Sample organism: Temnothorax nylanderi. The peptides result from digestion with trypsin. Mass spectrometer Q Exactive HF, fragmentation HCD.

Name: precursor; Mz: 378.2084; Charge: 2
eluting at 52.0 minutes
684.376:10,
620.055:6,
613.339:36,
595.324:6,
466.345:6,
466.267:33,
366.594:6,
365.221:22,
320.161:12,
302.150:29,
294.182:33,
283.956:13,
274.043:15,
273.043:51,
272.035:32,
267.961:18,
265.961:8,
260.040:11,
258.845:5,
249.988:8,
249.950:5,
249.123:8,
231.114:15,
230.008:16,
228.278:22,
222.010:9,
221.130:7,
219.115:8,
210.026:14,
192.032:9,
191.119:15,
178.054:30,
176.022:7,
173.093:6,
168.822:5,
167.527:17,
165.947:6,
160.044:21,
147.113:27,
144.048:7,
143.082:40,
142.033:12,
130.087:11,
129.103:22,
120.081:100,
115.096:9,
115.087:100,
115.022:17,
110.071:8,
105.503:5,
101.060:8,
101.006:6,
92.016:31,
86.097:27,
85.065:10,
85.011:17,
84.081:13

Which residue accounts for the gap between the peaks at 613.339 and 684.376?
Taking the difference yields 71.037, in agreement with alanine (A), residue mass 71.037.

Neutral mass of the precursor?
754.402 Da, which is the difference m/z − 1.00728 multiplied by 2.

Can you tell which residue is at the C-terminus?
The residue is lysine (K).

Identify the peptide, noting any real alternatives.
AAFTAFK
Match confidence: confident

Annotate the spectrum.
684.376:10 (y6),
620.055:6 (n/a),
613.339:36 (y5),
595.324:6 (y5-H2O),
466.345:6 (n/a),
466.267:33 (y4),
366.594:6 (n/a),
365.221:22 (y3),
320.161:12 (AFT internal),
302.150:29 (AFT-H2O internal),
294.182:33 (y2),
283.956:13 (n/a),
274.043:15 (n/a),
273.043:51 (n/a),
272.035:32 (n/a),
267.961:18 (n/a),
265.961:8 (n/a),
260.040:11 (n/a),
258.845:5 (n/a),
249.988:8 (n/a),
249.950:5 (n/a),
249.123:8 (n/a),
231.114:15 (n/a),
230.008:16 (n/a),
228.278:22 (n/a),
222.010:9 (n/a),
221.130:7 (n/a),
219.115:8 (n/a),
210.026:14 (n/a),
192.032:9 (n/a),
191.119:15 (n/a),
178.054:30 (n/a),
176.022:7 (n/a),
173.093:6 (n/a),
168.822:5 (n/a),
167.527:17 (n/a),
165.947:6 (n/a),
160.044:21 (n/a),
147.113:27 (y1),
144.048:7 (n/a),
143.082:40 (b2),
142.033:12 (n/a),
130.087:11 (y1-NH3),
129.103:22 (y1-H2O),
120.081:100 (immonium F),
115.096:9 (n/a),
115.087:100 (a2),
115.022:17 (n/a),
110.071:8 (n/a),
105.503:5 (n/a),
101.060:8 (n/a),
101.006:6 (n/a),
92.016:31 (n/a),
86.097:27 (n/a),
85.065:10 (n/a),
85.011:17 (n/a),
84.081:13 (immonium K-NH3)

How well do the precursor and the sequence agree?
Computed m/z 378.2080, giving +1.2 ppm error.

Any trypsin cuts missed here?
No missed cleavages.

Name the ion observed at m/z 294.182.
For m/z 294.182, the assignment is y2: the last 2 residues (FK), charge 1+.

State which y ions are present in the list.
y1, y2, y3, y4, y5 and y6.